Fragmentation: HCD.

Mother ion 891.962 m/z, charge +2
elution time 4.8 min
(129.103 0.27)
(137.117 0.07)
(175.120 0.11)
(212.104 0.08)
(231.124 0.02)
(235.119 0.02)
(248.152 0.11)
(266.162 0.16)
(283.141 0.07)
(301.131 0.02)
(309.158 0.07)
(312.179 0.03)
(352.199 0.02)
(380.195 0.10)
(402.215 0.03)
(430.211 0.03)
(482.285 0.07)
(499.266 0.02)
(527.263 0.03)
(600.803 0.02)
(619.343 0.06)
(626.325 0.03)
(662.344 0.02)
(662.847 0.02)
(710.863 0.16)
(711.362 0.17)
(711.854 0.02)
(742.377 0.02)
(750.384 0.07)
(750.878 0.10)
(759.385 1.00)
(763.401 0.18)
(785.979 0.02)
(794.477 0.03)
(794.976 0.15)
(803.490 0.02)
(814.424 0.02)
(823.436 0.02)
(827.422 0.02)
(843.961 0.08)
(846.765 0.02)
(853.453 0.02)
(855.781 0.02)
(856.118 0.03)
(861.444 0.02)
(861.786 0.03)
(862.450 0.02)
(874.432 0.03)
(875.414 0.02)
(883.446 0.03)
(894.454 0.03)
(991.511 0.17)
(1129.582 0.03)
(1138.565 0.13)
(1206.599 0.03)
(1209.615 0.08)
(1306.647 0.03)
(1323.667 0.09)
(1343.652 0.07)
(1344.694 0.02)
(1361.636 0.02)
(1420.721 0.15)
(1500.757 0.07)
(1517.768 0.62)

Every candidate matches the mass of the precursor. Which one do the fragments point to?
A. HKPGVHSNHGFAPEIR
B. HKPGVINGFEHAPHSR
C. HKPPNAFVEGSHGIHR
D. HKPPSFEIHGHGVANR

Pick C, HKPPNAFVEGSHGIHR. b and y ions matched: 7 for A, 7 for B, 16 for C and 9 for D.

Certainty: 99%
Peak identities: 759.39 -> y14(2+), 1517.77 -> y14, 763.40 -> y7, 991.51 -> y9, 711.36 -> y13(2+)+i, 710.86 -> y13(2+), 266.16 -> b2, 1420.72 -> y13, 1138.57 -> y10, 175.12 -> y1, 248.15 -> b2-H2O, 750.88 -> y14-NH3(2+), 380.20 -> int. PPNA, 1323.67 -> y12, 1209.62 -> y11, 212.10 -> int. PN, 1500.76 -> y14-NH3, 309.16 -> int. PPN, 283.14 -> int. PNA, 750.38 -> y14-H2O(2+), 482.29 -> y4, 619.34 -> y5, 883.45 -> precursor-NH3(2+), 430.21 -> int. PNAF, 312.18 -> y2, 1306.65 -> y12-NH3, 527.26 -> int. PPNAF, 874.43 -> y8-H2O, 823.44 -> y15(2+), 814.42 -> y15-H2O(2+), 875.41 -> y8-NH3, 662.85 -> y12(2+)+i, 662.34 -> y12(2+)